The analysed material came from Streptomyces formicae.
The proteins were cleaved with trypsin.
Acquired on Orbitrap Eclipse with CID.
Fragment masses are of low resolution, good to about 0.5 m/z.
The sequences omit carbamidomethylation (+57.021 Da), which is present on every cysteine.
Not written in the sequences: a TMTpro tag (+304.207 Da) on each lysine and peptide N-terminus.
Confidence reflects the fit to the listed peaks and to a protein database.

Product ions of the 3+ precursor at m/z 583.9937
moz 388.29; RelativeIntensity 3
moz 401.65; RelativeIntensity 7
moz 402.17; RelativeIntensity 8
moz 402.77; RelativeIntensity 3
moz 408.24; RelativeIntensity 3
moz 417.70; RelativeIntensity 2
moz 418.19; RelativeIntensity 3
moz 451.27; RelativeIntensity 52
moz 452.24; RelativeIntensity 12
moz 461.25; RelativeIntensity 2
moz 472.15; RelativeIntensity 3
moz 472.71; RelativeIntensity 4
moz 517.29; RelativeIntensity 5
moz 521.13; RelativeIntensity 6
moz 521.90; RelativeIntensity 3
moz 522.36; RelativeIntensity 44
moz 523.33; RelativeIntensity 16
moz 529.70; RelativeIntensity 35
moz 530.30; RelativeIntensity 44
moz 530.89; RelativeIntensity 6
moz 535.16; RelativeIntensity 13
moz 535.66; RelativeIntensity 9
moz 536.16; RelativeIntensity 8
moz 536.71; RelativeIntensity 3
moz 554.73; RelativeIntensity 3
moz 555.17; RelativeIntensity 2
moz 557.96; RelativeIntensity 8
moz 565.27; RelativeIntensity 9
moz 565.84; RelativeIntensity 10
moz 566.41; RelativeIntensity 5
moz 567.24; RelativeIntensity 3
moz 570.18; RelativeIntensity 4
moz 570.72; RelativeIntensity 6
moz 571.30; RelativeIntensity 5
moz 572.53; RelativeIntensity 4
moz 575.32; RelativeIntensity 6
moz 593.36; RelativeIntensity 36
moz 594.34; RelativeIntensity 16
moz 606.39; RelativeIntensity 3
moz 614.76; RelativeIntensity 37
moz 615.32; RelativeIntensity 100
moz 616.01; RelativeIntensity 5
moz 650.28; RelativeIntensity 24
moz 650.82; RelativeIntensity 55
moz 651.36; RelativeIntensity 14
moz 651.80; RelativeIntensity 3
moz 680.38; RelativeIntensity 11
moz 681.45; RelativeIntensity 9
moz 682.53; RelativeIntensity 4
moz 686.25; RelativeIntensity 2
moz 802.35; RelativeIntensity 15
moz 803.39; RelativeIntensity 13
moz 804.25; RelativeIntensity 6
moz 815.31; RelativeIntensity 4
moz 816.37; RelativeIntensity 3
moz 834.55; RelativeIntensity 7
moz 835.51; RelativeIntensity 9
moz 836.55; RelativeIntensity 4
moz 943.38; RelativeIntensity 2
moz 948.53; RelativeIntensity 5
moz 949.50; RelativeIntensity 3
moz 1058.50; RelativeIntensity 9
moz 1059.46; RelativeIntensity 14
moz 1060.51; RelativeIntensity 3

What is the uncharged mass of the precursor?
Subtract 1.00728 from the m/z and multiply the result by 3: 1748.959 Da.

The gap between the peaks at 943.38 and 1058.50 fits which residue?
Observed 115.12, residue mass 115.03, matched to aspartate (D).

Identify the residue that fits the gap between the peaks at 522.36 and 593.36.
The step is 71.00; alanine (A) has residue mass 71.04 and matches it.

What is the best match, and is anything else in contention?
YFAEQDVAAK
Conf.: firm
Lower-ranked matches: nothing close

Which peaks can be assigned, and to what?
- 451.27: y1
- 452.24: y1 M+1
- 522.36: y2
- 523.33: y2 M+1
- 529.70: b6++
- 575.32: y3-H2O
- 593.36: y3
- 594.34: y3 M+1
- 614.76: b8++
- 615.32: b2
- 650.82: b9++
- 815.31: b4
- 943.38: b5
- 1058.50: b6

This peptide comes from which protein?
Putative integral membrane ATPase (KY5_3620, A0A291QAQ9), residues 472 to 481.

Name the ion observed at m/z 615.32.
Identity of m/z 615.32: b2 - the first 2 residues (YF), charge 1+.

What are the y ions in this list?
y1, y2 and y3.